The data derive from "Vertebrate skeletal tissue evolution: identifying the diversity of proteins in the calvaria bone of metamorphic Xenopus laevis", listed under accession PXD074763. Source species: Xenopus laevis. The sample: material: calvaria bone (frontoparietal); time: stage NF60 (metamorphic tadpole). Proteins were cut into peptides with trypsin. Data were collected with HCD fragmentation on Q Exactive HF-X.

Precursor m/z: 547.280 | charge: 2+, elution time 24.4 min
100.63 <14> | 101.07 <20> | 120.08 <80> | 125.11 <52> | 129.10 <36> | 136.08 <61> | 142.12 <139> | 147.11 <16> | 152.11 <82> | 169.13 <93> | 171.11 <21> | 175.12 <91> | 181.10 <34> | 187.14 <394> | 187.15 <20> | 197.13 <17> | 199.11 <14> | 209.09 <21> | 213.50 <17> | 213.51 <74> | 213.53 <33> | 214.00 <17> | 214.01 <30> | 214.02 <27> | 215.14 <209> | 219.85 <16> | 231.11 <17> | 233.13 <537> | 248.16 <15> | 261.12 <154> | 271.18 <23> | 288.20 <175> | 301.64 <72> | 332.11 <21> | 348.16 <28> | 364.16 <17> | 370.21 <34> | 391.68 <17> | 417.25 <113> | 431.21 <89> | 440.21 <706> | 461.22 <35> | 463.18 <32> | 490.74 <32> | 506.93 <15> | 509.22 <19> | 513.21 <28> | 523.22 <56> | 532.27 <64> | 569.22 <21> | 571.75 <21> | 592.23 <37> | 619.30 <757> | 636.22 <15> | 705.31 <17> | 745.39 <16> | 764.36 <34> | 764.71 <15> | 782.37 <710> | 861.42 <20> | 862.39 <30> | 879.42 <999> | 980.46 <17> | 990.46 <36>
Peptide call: LTPYSDEIR
Conf.: 99%
Modifications: none
Chemical formula: C48H76N12O17
Calculated monoisotopic mass: 1092.5451 Da
Intensity explained: 82%
Bonds covered: 8 of 8
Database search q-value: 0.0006
Protein: Apolipoprotein A-I precursor (apoa1.S, Q7SZA1)
Residues: 179-187
Protein's organism: Xenopus laevis
Neutral mass: 1092.545 Da
Peaks accounted for: imm Y (136.08); internal TP-CO (171.11); y1 (175.12); internal TP-H2O (181.10); a2 (187.14); b2-H2O (197.13); internal TP (199.11); b2 (215.14); internal PY-CO (233.13); internal PY (261.12); y2-NH3 (271.18); y2 (288.20); internal SDE (332.11); internal PYS (348.16); y6^2 (391.68); y3 (417.25); y7-H2O^2 (431.21); y7^2 (440.21); internal PYSD (463.18); y8^2 (490.74); y4 (532.27); internal PYSDE (592.23); y5 (619.30); internal PYSDEI (705.31); y6-H2O (764.36); y6 (782.37); y7-H2O (861.42); y7-NH3 (862.39); y7 (879.42); y8 (980.46)